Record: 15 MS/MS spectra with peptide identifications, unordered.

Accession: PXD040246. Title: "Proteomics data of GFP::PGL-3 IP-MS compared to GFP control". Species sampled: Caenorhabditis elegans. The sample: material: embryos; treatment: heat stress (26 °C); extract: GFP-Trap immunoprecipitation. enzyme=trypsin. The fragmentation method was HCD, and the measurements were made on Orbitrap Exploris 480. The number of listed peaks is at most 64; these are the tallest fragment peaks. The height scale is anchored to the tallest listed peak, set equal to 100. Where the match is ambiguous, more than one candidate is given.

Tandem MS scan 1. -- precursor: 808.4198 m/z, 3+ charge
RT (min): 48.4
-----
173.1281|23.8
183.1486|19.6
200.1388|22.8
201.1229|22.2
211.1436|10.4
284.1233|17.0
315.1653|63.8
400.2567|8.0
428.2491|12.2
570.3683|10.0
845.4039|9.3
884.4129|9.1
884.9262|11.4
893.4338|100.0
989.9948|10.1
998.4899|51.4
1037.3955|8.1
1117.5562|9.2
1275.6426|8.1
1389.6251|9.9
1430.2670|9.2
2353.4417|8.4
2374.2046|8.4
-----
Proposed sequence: SLNIPIPDALNGTTDSDEPAVKR
Chance of being right: 0.90
Explained peaks:
173.1281: a2+
183.1486: internal IP-CO
201.1229: b2+
211.1436: internal IP
284.1233: internal PDA
315.1653: b3+
400.2567: a4+
428.2491: b4+
570.3683: y5+
884.4129: y17-H2O++
884.9262: y17-NH3++
893.4338: y17++
989.9948: y19-NH3++
998.4899: y19++
1117.5562: y10+

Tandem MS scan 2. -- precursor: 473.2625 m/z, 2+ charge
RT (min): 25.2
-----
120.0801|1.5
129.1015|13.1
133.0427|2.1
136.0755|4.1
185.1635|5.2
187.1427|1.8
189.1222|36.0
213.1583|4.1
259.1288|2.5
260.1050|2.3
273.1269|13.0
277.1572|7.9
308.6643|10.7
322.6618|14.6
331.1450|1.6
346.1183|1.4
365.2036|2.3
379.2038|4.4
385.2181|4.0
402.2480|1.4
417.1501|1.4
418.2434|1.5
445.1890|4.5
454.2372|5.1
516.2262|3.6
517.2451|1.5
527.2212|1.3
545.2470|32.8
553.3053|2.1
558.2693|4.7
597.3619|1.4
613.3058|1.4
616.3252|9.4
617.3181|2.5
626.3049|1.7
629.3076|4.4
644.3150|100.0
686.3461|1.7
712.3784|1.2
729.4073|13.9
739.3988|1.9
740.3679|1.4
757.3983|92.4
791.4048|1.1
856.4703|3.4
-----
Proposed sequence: KAGGAC(+57.02)VLVA
Chance of being right: 0.99
Explained peaks:
133.0427: Imm-C(cam)
185.1635: internal VL-CO
189.1222: y2+
213.1583: internal VL
260.1050: internal C(+57.02)V
273.1269: b6++
322.6618: b7++
346.1183: internal GGAC(+57.02)
379.2038: b8++
385.2181: b5+
545.2470: b6+
626.3049: b7-H2O+
644.3150: b7+
729.4073: a8+
740.3679: b8-NH3+
757.3983: b8+
856.4703: b9+

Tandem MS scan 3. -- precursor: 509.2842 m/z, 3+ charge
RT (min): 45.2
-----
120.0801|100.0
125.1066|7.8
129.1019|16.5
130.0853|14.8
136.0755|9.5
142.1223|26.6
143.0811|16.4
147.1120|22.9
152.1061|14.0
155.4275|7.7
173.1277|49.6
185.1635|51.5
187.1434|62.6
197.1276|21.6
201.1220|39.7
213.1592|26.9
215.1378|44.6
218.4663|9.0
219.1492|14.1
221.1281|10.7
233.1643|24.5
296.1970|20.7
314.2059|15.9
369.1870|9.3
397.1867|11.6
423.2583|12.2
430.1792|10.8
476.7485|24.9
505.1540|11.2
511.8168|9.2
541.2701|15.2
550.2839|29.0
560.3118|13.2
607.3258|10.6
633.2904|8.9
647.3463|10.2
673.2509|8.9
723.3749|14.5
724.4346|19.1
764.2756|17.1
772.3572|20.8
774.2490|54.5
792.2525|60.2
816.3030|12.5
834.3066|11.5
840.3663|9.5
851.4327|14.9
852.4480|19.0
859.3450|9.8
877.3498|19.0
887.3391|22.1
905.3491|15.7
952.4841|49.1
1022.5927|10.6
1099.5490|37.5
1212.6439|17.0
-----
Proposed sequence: LTVLFTQYHYIK
Chance of being right: 0.99
Explained peaks:
120.0801: Imm-F
129.1019: y1-H2O+
130.0853: y1-NH3+
136.0755: Imm-Y
147.1120: y1+
173.1277: internal TV-CO
185.1635: internal VL-CO
187.1434: a2+
197.1276: b2-H2O+
201.1220: internal TV
213.1592: internal VL
215.1378: b2+
296.1970: b3-H2O+
314.2059: b3+
423.2583: y3+
476.7485: y7++
541.2701: y8-H2O++
550.2839: y8++
560.3118: y4+
647.3463: y10-H2O++
723.3749: y5+
851.4327: y6+
952.4841: y7+
1099.5490: y8+
1212.6439: y9+

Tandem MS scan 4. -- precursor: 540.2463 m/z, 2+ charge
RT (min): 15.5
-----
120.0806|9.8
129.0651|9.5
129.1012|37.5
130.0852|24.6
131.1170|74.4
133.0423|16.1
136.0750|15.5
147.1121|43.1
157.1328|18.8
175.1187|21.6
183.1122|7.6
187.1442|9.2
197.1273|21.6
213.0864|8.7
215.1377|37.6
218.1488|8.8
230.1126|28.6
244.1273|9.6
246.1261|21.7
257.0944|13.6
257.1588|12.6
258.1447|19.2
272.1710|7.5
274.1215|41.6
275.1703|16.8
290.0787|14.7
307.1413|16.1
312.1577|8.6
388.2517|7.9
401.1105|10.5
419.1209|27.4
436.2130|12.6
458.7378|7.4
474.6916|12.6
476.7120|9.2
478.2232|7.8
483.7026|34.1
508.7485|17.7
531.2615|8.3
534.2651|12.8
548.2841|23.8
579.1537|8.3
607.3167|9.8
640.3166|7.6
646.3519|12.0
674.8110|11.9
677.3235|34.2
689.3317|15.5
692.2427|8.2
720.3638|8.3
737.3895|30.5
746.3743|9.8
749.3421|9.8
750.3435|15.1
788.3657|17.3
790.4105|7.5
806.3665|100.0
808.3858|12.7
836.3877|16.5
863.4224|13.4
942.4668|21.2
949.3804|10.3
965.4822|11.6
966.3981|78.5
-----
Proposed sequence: LC(+57.02)EEC(+57.02)IQK
Chance of being right: 0.99
Explained peaks:
129.1012: y1-H2O+
130.0852: y1-NH3+
133.0423: Imm-C(cam)
147.1121: y1+
246.1261: a2+
257.1588: y2-H2O+
258.1447: y2-NH3+
274.1215: b2+
275.1703: y2+
290.0787: internal C(+57.02)E
388.2517: y3+
401.1105: internal C(+57.02)EE-H2O
419.1209: internal C(+57.02)EE
483.7026: y7++
531.2615: y4-NH3+
548.2841: y4+
579.1537: internal C(+57.02)EEC(+57.02)
677.3235: y5+
806.3665: y6+
949.3804: y7-NH3+
966.3981: y7+

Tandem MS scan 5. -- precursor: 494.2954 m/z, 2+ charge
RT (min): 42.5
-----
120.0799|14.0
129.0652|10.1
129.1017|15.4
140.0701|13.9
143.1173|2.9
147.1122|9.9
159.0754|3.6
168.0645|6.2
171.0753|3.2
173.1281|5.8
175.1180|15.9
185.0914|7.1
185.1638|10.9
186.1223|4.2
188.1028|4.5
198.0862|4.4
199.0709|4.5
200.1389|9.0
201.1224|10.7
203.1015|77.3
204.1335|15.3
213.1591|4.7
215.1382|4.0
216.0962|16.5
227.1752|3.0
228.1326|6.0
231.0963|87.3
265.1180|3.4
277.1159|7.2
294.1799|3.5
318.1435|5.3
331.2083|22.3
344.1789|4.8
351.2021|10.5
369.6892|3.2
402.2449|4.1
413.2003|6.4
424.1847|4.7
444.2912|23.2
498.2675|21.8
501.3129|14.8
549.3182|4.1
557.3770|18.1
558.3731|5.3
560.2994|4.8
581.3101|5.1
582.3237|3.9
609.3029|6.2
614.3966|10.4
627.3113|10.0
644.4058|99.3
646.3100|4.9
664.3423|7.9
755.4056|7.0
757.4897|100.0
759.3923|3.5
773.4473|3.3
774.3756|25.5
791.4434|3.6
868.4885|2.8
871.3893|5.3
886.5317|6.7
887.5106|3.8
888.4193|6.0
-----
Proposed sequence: TEISLLGVR
Chance of being right: 0.99
Explained peaks:
173.1281: internal IS-CO
175.1180: y1+
201.1224: internal IS
203.1015: a2+
227.1752: internal LL
231.0963: b2+
331.2083: y3+
344.1789: b3+
413.2003: b4-H2O+
444.2912: y4+
557.3770: y5+
644.4058: y6+
757.4897: y7+
886.5317: y8+

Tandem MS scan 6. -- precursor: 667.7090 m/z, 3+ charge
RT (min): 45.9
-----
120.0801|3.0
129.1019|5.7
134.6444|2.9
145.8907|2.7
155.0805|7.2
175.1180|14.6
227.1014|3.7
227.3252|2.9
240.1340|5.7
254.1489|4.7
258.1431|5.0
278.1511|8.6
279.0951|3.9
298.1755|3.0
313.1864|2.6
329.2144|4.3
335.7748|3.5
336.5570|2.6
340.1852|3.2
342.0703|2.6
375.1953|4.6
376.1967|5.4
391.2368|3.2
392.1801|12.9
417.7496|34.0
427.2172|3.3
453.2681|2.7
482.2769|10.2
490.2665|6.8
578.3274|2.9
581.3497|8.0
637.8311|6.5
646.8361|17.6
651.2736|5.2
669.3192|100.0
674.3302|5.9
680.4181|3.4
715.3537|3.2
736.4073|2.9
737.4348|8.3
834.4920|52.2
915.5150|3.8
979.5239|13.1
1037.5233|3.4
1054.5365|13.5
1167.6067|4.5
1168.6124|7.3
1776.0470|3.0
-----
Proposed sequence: EKEIQSPLEIPGVVGLHR
Chance of being right: 0.99
Explained peaks:
175.1180: y1+
240.1340: b2-H2O+
254.1489: internal PGV
258.1431: b2+
298.1755: internal SPL
313.1864: internal GVVG
340.1852: internal PLE
417.7496: y8++
427.2172: internal SPLE
453.2681: internal PLEI
482.2769: y4+
581.3497: y5+
680.4181: y6+
715.3537: b6+
737.4348: y7+
834.4920: y8+
1037.5233: b9-NH3+
1054.5365: b9+
1167.6067: b10+

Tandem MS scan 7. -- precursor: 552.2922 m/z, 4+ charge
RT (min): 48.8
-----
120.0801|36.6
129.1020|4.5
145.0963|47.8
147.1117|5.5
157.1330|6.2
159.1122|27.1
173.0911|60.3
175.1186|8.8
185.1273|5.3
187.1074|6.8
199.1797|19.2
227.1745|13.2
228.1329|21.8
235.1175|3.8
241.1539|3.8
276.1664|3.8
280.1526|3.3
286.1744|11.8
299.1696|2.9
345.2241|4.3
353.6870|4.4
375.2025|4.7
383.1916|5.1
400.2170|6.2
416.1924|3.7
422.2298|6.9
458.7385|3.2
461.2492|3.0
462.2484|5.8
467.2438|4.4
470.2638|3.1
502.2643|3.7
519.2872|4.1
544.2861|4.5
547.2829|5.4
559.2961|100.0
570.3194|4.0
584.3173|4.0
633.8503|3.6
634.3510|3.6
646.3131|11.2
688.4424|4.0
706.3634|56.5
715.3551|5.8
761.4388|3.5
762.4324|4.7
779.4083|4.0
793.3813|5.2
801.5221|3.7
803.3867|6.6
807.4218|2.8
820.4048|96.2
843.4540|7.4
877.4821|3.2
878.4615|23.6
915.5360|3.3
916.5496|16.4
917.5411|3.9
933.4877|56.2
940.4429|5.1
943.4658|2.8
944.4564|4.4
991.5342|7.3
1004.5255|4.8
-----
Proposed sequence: RC(+57.02)EGVIKPNIVFFGEDLGR
Chance of being right: 0.90
Explained peaks:
120.0801: Imm-F
175.1186: y1+
345.2241: y3+
422.2298: b7++
584.3173: b10++
633.8503: b11++
634.3510: b11++ isotope
646.3131: y6+
715.3551: b6+
793.3813: y7+
843.4540: b7+
940.4429: y8+

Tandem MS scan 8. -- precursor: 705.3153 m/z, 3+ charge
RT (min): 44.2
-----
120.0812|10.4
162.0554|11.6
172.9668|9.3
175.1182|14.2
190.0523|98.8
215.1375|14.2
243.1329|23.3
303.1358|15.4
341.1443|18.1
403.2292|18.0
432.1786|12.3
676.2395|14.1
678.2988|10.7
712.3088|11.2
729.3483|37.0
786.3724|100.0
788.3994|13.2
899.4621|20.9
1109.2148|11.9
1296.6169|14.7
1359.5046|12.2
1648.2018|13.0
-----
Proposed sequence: (+42.01)-M(+15.99)LEEDAAGPDQLGPNDLDR
Chance of being right: 0.99
Explained peaks:
162.0554: a1+
175.1182: y1+
190.0523: b1+
215.1375: internal LE-CO
243.1329: internal LE
303.1358: b2+
341.1443: internal PDQ
403.2292: y3+
432.1786: b3+
676.2395: b5+
729.3483: y6+
786.3724: y7+
899.4621: y8+
1296.6169: y12+

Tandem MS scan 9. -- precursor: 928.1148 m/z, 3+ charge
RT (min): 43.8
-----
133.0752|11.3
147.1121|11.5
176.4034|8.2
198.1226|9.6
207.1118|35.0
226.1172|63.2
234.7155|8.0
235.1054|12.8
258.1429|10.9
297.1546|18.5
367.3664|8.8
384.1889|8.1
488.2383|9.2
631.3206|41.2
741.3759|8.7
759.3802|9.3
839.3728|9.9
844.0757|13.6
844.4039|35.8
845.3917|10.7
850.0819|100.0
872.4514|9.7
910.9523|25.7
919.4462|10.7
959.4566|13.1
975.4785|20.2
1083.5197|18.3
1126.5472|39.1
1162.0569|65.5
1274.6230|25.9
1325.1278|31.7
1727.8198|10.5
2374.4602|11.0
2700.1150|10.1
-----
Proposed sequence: SFPQASSQEPSDRFQFAIQPC(+57.02)VQK
Chance of being right: 0.90
Explained peaks:
147.1121: y1+
198.1226: internal PQ-CO
207.1118: a2+
226.1172: internal PQ
235.1054: b2+
258.1429: y2-NH3+
297.1546: internal PQA
384.1889: internal PQAS
631.3206: y5+
759.3802: y6+
850.0819: y22+++
872.4514: y7+
910.9523: y15++
975.4785: y16++
1126.5472: y19++
1162.0569: y20++
1274.6230: y22++

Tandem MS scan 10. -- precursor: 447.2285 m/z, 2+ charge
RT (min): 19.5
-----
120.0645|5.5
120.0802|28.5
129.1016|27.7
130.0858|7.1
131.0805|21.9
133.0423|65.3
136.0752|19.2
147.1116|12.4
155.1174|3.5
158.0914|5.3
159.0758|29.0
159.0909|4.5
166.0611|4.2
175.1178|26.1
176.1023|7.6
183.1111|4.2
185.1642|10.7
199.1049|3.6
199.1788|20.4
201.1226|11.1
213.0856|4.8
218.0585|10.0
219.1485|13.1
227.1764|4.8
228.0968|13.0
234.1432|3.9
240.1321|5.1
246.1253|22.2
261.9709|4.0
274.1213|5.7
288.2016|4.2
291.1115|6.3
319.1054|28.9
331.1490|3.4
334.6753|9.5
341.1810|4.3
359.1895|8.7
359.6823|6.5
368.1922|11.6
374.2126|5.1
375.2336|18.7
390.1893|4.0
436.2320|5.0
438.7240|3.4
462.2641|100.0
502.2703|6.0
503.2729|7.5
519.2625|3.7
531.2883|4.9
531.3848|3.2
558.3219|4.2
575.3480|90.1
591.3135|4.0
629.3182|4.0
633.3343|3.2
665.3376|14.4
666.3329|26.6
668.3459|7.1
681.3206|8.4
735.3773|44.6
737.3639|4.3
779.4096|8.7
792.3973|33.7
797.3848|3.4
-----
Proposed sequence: TGC(+57.02)LSSLR
Chance of being right: 0.99
Explained peaks:
131.0805: a2+
133.0423: Imm-C(cam)
158.0914: y1-NH3+
159.0758: b2+
175.1178: y1+
183.1111: internal LS-H2O
201.1226: internal LS
218.0585: internal GC(+57.02)
246.1253: internal C(+57.02)L-CO
274.1213: internal C(+57.02)L
288.2016: y2+
291.1115: a3+
319.1054: b3+
359.1895: y6-H2O++
359.6823: y6-NH3++
368.1922: y6++
375.2336: y3+
462.2641: y4+
558.3219: y5-NH3+
575.3480: y5+
735.3773: y6+
792.3973: y7+

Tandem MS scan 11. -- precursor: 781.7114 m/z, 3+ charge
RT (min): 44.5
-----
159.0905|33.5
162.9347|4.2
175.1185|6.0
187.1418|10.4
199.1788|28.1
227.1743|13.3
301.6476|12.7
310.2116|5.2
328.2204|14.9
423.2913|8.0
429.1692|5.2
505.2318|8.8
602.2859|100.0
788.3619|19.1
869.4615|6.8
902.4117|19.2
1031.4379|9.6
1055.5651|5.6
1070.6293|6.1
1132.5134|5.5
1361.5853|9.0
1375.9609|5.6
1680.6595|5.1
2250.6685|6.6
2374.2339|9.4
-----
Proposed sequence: LITIAQDNLNDTENWPNSER
Chance of being right: 0.99
Explained peaks:
159.0905: Imm-W
175.1185: y1+
199.1788: a2+
227.1743: b2+
301.6476: y5++
310.2116: b3-H2O+
328.2204: b3+
423.2913: b4-H2O+
429.1692: internal AQDN
505.2318: y4+
602.2859: y5+
788.3619: y6+
869.4615: b8+
902.4117: y7+
1031.4379: y8+
1132.5134: y9+
1361.5853: y11+

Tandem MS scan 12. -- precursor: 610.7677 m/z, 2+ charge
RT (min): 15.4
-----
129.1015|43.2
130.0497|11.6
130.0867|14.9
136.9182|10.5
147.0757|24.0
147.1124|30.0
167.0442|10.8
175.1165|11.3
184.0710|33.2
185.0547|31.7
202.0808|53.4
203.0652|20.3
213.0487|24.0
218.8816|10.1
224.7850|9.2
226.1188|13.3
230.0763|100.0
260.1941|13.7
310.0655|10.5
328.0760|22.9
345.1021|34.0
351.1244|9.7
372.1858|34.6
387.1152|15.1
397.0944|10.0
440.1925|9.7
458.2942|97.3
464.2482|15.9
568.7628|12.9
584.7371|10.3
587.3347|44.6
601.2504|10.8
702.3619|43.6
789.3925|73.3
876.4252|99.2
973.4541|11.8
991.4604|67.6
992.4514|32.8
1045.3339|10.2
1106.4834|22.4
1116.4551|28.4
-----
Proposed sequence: NDDSSDEPTLK
Chance of being right: 0.99
Explained peaks:
129.1015: y1-H2O+
130.0867: y1-NH3+
147.1124: y1+
185.0547: internal DS-H2O
202.0808: a2+
203.0652: internal DS
213.0487: b2-NH3+
230.0763: b2+
260.1941: y2+
328.0760: b3-NH3+
345.1021: b3+
458.2942: y4+
587.3347: y5+
702.3619: y6+
789.3925: y7+
876.4252: y8+
973.4541: y9-H2O+
991.4604: y9+
1106.4834: y10+

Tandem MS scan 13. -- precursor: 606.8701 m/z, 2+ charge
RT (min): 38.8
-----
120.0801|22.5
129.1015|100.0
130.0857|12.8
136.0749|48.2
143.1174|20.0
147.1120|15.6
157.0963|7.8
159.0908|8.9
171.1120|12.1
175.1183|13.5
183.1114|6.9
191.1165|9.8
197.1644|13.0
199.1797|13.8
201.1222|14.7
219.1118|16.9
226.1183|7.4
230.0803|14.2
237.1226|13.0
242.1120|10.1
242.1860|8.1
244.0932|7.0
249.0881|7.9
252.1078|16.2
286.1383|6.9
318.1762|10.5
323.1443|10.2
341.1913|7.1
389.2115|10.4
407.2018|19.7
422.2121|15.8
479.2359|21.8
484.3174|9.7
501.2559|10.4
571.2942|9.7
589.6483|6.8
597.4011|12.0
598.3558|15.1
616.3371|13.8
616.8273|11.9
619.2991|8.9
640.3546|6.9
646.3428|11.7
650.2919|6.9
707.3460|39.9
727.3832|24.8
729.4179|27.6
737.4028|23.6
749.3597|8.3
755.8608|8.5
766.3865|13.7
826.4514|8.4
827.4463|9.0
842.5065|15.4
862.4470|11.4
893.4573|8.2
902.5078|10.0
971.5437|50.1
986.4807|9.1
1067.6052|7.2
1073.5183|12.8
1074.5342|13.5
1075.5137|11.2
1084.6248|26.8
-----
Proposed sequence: KLEILNLAGNK
Chance of being right: 0.99
Explained peaks:
129.1015: y1-H2O+
130.0857: y1-NH3+
147.1120: y1+
242.1860: b2+
318.1762: y3+
389.2115: y4+
484.3174: b4+
597.4011: b5+
598.3558: p-NH3++
616.3371: y6+
729.4179: y7+
842.5065: y8+
971.5437: y9+
1067.6052: y10-NH3+
1084.6248: y10+

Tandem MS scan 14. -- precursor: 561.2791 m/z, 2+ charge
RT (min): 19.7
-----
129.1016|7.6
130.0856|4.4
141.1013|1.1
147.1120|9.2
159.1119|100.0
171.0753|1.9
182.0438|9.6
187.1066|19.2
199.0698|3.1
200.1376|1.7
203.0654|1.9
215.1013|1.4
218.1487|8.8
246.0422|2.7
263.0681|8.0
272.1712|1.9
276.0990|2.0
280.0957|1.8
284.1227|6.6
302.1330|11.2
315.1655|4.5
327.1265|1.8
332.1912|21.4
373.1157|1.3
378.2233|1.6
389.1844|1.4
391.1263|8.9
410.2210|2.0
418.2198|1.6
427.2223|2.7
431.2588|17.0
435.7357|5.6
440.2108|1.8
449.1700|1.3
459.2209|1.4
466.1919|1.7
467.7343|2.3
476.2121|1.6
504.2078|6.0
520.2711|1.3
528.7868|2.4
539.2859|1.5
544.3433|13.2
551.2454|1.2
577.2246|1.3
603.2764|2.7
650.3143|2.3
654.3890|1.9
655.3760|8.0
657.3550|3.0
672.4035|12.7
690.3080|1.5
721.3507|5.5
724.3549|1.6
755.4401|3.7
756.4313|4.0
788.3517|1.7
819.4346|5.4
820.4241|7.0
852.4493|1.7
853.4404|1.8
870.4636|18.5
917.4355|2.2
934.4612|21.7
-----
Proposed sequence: DSVVAVM(+15.99)AEGK
Chance of being right: 0.99
Explained peaks:
129.1016: y1-H2O+
130.0856: y1-NH3+
147.1120: y1+
187.1066: y2-NH3+
203.0654: b2+
284.1227: b3-H2O+
302.1330: b3+
315.1655: y3-H2O+
551.2454: y5+
650.3143: y6+
657.3550: y7-CH4SO+
721.3507: y7+
820.4241: y8+

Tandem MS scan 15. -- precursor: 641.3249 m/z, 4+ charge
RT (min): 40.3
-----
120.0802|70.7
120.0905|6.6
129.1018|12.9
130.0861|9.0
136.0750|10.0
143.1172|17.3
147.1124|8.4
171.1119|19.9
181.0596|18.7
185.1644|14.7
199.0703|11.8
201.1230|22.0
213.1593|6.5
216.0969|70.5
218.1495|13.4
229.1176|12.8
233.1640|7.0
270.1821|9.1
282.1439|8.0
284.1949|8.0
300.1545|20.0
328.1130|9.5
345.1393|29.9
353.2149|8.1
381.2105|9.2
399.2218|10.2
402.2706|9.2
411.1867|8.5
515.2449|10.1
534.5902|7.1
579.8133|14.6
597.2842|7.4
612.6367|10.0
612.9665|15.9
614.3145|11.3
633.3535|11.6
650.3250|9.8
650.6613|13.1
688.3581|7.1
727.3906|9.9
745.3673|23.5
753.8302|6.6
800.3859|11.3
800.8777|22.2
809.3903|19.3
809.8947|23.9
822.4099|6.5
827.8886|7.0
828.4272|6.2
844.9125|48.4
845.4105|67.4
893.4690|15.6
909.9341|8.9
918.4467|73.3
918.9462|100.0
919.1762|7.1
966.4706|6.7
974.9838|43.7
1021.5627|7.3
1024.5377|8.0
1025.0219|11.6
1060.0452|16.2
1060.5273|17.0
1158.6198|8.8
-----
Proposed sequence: SQEVAVIFAQDTDHKAQYEALAK
Chance of being right: 0.99
Explained peaks:
120.0802: Imm-F
129.1018: y1-H2O+
130.0861: y1-NH3+
136.0750: Imm-Y
143.1172: internal VA-CO
147.1124: y1+
171.1119: internal VA
185.1644: internal VI-CO
199.0703: b2-NH3+
201.1230: y2-NH3+
213.1593: internal VI
216.0969: b2+
218.1495: y2+
229.1176: internal EV
270.1821: internal VAV
282.1439: internal EVA-H2O
284.1949: internal AVI
300.1545: internal EVA
328.1130: b3-NH3+
345.1393: b3+
399.2218: internal EVAV
402.2706: y4+
515.2449: b5+
579.8133: y10++
597.2842: b6-NH3+
612.6367: y16+++
612.9665: y16+++ isotope
614.3145: b6+
650.3250: y17+++
650.6613: y17+++ isotope
727.3906: b7+
745.3673: y13++
800.3859: y14-H2O++
800.8777: y14-NH3++
809.3903: y14++
809.8947: y14++ isotope
844.9125: y15++
845.4105: y15++ isotope
893.4690: y8+
909.9341: y16-NH3++
918.4467: y16++
918.9462: y16++ isotope
966.4706: y17-NH3++
974.9838: y17++
1021.5627: y9+
1024.5377: y18++
1060.0452: y19++
1158.6198: y10+